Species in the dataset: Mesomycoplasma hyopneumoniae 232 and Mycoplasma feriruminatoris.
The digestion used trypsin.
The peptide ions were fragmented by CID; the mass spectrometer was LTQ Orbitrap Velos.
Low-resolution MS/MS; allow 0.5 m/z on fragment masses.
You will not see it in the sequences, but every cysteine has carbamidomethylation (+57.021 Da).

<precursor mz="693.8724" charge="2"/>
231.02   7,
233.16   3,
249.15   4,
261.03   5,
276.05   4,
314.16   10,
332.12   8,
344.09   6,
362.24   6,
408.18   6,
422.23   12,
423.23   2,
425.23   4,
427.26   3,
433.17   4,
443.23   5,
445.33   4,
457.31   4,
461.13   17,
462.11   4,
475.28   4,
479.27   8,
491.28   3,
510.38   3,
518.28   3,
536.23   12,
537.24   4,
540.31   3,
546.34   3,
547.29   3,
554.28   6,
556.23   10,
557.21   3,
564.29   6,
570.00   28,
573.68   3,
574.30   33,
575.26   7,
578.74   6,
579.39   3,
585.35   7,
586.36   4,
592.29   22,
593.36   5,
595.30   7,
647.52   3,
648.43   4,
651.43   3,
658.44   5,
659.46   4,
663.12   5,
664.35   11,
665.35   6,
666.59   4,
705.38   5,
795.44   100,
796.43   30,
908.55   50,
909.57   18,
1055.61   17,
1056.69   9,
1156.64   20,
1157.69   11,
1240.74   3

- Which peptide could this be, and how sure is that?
  TETFIIPYFQK (99%)

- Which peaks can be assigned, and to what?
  {"231.02": "b(2)", "314.16": "b(3)-H2O", "332.12": "b(3)", "422.23": "y(3)", "423.23": "y(3) M+1", "461.13": "b(4)-H2O", "462.11": "b(4)-H2O M+1", "479.27": "b(4)", "564.29": "a(5)", "570.00": "y(9)-H2O²⁺", "574.30": "b(5)-H2O", "575.26": "b(5)-H2O M+1", "585.35": "y(4)", "592.29": "b(5)", "593.36": "b(5) M+1", "664.35": "y(5)-H2O", "705.38": "b(6)", "795.44": "y(6)", "796.43": "y(6) M+1", "908.55": "y(7)", "909.57": "y(7) M+1", "1055.61": "y(8)", "1056.69": "y(8) M+1", "1156.64": "y(9)", "1157.69": "y(9) M+1", "1240.74": "b(10)"}

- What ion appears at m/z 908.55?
  m/z 908.55 is assigned as y(7), that is, the last 7 residues (IIPYFQK), charge 1+.

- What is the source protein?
  P146 adhesin like-protein, p97 paralog (p146, Q5ZZM3, Mesomycoplasma hyopneumoniae), residues 580 to 590.

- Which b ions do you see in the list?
  b2, b3, b4, b5, b6 and b10.

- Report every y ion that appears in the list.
  y3, y4, y6, y7, y8 and y9.